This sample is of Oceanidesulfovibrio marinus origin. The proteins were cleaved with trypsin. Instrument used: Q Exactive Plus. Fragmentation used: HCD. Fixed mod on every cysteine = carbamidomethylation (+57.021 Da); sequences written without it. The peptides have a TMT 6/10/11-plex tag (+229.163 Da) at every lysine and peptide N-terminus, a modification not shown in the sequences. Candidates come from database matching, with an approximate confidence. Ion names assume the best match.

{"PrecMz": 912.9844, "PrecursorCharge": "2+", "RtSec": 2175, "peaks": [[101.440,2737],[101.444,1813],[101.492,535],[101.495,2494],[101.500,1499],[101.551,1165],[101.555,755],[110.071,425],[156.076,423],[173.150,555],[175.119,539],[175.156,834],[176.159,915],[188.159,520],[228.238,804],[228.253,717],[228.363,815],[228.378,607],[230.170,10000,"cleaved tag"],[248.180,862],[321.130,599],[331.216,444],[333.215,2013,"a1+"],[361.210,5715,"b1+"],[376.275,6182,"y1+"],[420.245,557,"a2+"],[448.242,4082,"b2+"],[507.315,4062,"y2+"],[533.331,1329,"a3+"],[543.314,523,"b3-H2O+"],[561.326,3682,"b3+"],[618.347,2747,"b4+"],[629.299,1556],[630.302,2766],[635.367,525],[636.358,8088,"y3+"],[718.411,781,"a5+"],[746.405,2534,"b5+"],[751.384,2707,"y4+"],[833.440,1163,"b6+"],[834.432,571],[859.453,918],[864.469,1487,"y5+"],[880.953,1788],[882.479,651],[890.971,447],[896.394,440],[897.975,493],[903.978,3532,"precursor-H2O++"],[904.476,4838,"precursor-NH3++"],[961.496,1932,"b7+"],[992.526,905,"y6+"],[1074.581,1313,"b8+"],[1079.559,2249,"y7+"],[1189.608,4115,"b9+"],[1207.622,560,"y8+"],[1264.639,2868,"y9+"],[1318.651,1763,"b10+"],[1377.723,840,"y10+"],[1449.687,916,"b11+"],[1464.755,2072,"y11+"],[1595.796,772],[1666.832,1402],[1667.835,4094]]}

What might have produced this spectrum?
MSLGQSQIDEMK
P(correct): 99%

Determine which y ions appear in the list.
y1, y2, y3, y4, y5, y6, y7, y8, y9, y10 and y11.

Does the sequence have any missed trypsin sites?
There are none.

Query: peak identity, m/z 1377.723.
For m/z 1377.723, the assignment is y10+: the last 10 residues (LGQSQIDEMK), charge 1+.

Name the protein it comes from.
FHA domain-containing protein (DQK91_12070, A0A6P1ZFD2), residues 132 to 143; it is shared, with other genes numbering 1.